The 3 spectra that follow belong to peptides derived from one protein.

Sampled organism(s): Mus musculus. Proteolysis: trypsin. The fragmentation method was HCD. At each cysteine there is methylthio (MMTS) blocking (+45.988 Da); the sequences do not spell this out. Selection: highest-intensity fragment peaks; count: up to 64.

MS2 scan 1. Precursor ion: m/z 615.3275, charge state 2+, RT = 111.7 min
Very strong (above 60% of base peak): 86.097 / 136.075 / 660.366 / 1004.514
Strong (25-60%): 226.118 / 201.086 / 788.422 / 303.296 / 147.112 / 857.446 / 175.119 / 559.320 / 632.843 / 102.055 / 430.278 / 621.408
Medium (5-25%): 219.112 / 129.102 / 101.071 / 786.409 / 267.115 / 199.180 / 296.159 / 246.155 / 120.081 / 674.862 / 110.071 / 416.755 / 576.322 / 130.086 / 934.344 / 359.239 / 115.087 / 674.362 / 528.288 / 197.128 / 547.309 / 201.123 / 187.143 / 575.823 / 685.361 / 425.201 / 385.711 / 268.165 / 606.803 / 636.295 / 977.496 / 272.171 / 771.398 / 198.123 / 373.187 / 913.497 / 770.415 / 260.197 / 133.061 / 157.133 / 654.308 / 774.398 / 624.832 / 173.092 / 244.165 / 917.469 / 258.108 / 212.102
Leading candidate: QLAEQTEALAR
ID confidence: firm
Identified fragments: {"imm. L/I": 86.097, "y6": 660.366, "y7": 788.422, "y1": 175.119, "y5": 559.320, "imm. E": 102.055, "y4": 430.278, "a1": 101.071, "b3-NH3": 296.159, "y2": 246.155, "y3": 359.239, "b4-NH3": 425.201, "y7-H2O 2+": 385.711, "y7-NH3": 771.398, "y7-H2O": 770.415, "b6-NH3": 654.308, "y8": 917.469}

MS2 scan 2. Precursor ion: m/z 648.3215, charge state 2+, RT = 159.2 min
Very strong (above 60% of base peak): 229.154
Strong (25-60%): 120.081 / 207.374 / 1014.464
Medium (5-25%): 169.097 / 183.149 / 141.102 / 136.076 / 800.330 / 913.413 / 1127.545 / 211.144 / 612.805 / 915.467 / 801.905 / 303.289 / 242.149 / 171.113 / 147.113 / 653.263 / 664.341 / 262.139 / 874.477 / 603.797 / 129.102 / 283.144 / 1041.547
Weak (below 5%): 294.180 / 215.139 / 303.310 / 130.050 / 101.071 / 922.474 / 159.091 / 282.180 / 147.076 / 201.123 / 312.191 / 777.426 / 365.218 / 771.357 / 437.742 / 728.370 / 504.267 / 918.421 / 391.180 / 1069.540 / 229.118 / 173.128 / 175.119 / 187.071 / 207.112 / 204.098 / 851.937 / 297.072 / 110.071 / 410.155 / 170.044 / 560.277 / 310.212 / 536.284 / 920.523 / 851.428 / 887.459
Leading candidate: APLTLFCLEDK
ID confidence: firm
Identified fragments: {"imm. F": 120.081, "y8": 1014.464, "b2": 169.097, "a2": 141.102, "y6": 800.330, "y7": 913.413, "y9": 1127.545, "y10 2+": 612.805, "y1": 147.113, "y5": 653.263, "y2": 262.139, "y10-H2O 2+": 603.797, "y1-H2O": 129.102, "int(PLT-H2O)": 294.180, "b3": 282.180, "int(PLT)": 312.191, "b4-H2O": 365.218, "y4": 504.267, "y3": 391.180, "int(LFC)": 410.155}

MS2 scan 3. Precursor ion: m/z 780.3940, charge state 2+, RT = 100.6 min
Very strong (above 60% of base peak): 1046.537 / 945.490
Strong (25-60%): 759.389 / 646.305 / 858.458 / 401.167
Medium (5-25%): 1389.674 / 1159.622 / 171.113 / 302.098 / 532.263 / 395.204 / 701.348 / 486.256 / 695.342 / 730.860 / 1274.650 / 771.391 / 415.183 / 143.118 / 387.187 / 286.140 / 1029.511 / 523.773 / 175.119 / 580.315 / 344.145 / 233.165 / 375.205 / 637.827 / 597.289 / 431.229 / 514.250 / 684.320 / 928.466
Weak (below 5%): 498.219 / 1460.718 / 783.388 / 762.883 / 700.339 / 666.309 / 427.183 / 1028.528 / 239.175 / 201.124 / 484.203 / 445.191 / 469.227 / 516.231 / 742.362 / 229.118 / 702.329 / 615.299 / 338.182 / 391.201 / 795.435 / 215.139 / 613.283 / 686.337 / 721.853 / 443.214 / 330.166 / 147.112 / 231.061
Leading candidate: VADDLTSVINHGYR
ID confidence: firm
Identified fragments: {"y9": 1046.537, "y8": 945.490, "y6": 759.389, "y5": 646.305, "y7": 858.458, "b4": 401.167, "y12": 1389.674, "y10": 1159.622, "b2": 171.113, "int(ADD)": 302.098, "y4": 532.263, "y3": 395.204, "a5": 486.256, "y12 2+": 695.342, "y13 2+": 730.860, "y11": 1274.650, "parent-H2O 2+": 771.391, "int(ADDL)": 415.183, "a2": 143.118, "b3": 286.140, "y9-NH3": 1029.511, "y9 2+": 523.773, "y1": 175.119, "y10 2+": 580.315, "int(DDL)": 344.145, "y11 2+": 637.827, "b6-H2O": 597.289, "b5": 514.250, "b7-H2O": 684.320, "y8-NH3": 928.466, "y13": 1460.718, "b8-H2O": 783.388, "b10": 1028.528, "int(DL-CO)": 201.124, "int(DDLT)": 445.191, "y6-NH3": 742.362, "int(DL)": 229.118, "b7": 702.329, "b6": 615.299, "y2": 338.182, "int(LT)": 215.139, "y12-H2O 2+": 686.337, "y13-H2O 2+": 721.853, "int(DLT)": 330.166, "int(DD)": 231.061}

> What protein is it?
E3 ubiquitin-protein ligase TRIM35 (Trim35, Q8C006).

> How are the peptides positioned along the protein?
APLTLFCLEDK (106-116), QLAEQTEALAR (226-236), VADDLTSVINHGYR (317-330).

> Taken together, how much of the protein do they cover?
Residues covered: 36; residues in the protein: 501; coverage: 7%.